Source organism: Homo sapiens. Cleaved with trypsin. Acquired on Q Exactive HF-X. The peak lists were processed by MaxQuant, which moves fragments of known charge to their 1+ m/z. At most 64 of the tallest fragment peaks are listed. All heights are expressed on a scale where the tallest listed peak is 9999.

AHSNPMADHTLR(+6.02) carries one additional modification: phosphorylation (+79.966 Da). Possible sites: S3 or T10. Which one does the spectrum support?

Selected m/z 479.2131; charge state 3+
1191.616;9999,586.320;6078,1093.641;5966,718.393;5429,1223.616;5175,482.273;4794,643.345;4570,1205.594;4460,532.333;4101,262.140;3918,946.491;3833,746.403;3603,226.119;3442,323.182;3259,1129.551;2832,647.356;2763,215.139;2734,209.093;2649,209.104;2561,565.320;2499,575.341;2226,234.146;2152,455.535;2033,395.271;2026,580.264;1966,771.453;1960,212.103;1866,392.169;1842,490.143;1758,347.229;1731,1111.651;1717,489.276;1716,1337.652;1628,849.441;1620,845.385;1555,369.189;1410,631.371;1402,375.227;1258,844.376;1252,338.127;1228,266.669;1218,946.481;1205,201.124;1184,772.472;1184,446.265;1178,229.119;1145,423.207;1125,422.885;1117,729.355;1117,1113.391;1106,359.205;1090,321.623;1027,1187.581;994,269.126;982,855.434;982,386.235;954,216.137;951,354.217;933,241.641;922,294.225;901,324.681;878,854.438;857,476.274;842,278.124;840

A modification at S3 accounts for y4+ at 532.333, y6+ at 718.393 and y8+ at 946.491, whereas one at T10 does not. The modification is located at S3, i.e. AHS(+79.97)NPMADHTLR(+6.02).

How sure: near certain, 99%
Interpreted peaks:
209.104 → b2+
266.669 → y4++
278.124 → b3-H3PO4+
294.225 → y2+
392.169 → b4-H3PO4+
395.271 → y3+
455.535 → y11+++
490.143 → b4+
532.333 → y4+
647.356 → y5+
718.393 → y6+
849.441 → y7+
946.491 → y8+
1129.551 → y10-H3PO4+